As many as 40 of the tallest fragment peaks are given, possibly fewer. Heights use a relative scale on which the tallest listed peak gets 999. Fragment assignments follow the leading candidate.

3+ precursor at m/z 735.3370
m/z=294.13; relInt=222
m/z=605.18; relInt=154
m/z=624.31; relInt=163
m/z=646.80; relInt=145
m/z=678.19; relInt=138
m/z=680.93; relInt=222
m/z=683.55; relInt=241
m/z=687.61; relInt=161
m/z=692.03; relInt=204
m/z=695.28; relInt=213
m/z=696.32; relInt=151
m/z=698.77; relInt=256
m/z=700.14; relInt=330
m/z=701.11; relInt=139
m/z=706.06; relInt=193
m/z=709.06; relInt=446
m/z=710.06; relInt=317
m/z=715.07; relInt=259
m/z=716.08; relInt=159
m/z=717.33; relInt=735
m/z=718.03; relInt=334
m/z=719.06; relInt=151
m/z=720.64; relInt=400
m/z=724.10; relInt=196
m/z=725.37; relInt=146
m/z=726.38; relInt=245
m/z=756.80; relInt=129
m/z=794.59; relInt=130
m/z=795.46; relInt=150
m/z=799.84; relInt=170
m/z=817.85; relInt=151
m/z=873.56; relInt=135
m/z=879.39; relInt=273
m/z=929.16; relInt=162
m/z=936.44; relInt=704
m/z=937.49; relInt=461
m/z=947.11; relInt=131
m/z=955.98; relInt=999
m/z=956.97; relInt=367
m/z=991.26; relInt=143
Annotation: 294.13 y_2 +FK, 929.16 y_7, 756.80 y_11²⁺, 936.44 y_14²⁺ +DDE, 692.03 b_5, 991.26 b_7 +WL, 955.98 b_14²⁺
Leading candidate: (cam)-FKDDEWLFHDLEYDFK, 40%
Observed mass: 2202.989 Da

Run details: Organism: Pieris rapae rapae. The study characterizes the sperm proteome of the Cabbage White butterfly, comparing fertilizing eupyrene sperm with anucleate apyrene sperm. Sperm morphs were separated by panning from wild-caught adult males, pooled three males per biological replicate (six per morph), and analyzed label-free with technical replicates. The enzyme used for digestion was trypsin. The fragmentation method was CID, and the measurements were made on Orbitrap Fusion Lumos. Fragment m/z values are accurate only to about 0.5.